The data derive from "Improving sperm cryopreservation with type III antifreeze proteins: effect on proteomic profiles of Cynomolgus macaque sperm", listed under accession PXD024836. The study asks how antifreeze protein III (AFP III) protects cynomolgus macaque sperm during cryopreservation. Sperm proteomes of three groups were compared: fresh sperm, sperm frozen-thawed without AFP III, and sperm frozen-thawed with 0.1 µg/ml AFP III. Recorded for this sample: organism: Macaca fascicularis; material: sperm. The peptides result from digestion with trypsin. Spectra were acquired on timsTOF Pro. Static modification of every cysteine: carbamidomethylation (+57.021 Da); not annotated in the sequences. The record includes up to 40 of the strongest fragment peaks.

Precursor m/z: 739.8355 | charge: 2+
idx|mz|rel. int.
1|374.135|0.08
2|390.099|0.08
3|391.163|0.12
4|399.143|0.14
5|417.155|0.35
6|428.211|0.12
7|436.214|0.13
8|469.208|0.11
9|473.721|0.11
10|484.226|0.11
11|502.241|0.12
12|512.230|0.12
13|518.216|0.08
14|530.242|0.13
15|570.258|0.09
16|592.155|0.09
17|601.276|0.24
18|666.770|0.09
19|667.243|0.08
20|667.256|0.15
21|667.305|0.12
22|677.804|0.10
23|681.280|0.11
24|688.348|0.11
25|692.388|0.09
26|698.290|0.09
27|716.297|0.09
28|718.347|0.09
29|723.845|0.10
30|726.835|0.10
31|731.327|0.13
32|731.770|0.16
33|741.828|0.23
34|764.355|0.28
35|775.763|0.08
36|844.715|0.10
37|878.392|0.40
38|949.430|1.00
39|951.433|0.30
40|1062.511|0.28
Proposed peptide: ADETIANEQAMASK, probability 90%
Modifications: none | Share of listed intensity explained: 54% | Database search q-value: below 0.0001 | Observed mass: 1477.656 Da | Order taken from the database: A1-T4, E8-A10, M11-K14
Identified fragments: b_4-H2O 399.14, b_4 417.16, internal-IANE 428.21, y_4 436.21, a_5 502.24, b_5-H2O 512.23, b_5 530.24, b_6 601.28, b_7-NH3 698.29, prec-NH3++ 731.33, y_7 764.36, y_8 878.39, y_9 949.43, y_10 1062.51